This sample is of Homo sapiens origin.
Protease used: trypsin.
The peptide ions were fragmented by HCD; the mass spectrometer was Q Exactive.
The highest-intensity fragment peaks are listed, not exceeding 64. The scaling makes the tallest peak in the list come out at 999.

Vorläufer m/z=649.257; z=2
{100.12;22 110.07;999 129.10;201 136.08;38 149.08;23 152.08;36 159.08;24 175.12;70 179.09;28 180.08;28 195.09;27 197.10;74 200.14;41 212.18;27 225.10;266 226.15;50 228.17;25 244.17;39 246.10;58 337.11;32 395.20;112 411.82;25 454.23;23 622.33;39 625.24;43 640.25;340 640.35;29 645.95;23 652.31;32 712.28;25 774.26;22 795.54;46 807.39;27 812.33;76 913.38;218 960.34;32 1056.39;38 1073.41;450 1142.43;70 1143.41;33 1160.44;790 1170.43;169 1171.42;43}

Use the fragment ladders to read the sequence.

Given a precursor m/z of 649.257 and a charge of 2+, the neutral mass equals 1296.499 Da.

y series, C-terminal residue first, counted from water plus a proton (19.018):
y1 175.12: +156.10 = R
y3 395.20: +220.08 = a gap (could be G + Y, in either order)
y5 652.31: +257.11 = a gap (could be A + W, or E + Q, in either order)
y6 812.33: +160.02 = C(+57.02)
y7 913.38: +101.05 = T
y8 1073.41: +160.03 = C(+57.02)
y9 1160.44: +87.03 = S
How far from the last y ion to MH+? 137.07 = H

b ions read from the N-terminal end; the starting point is a proton (1.007):
b2 225.10: +224.09 = a gap (could be H + S, in either order)
b? 774.26: +549.16 = a gap of unknown composition
b? 960.34: +186.08 = a gap (could be W, or A + D, or E + G, in either order)
Whole peptide (MH+, less water) minus the last b ion: 319.16 = a gap (could be R + Y, in either order)

Joining the ladders at b 774.26 and y 652.31: 128.06 = Q
Joining the ladders at b 774.26 and y 395.20: 129.05 = E
Joining the ladders at b 960.34 and y 395.20: 57.03 = G
Joining the ladders at b 960.34 and y 175.12: 163.05 = Y

The matched sequence, HSC[Carbamidomethyl]TC[Carbamidomethyl]QEGYR, has a theoretical mass of 1296.498 Da.

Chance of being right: 0.99
Fragment assignments: 110.07: imm. H, 1160.44: y9, 1073.41: y8, 640.25: parent-H2O^2, 225.10: b2, 913.38: y7, 395.20: y3, 812.33: y6, 197.10: a2, 1142.43: y9-H2O, 175.12: y1, 136.08: imm. Y, 1056.39: y8-NH3, 1143.41: y9-NH3, 960.34: b8, 652.31: y5, 774.26: b6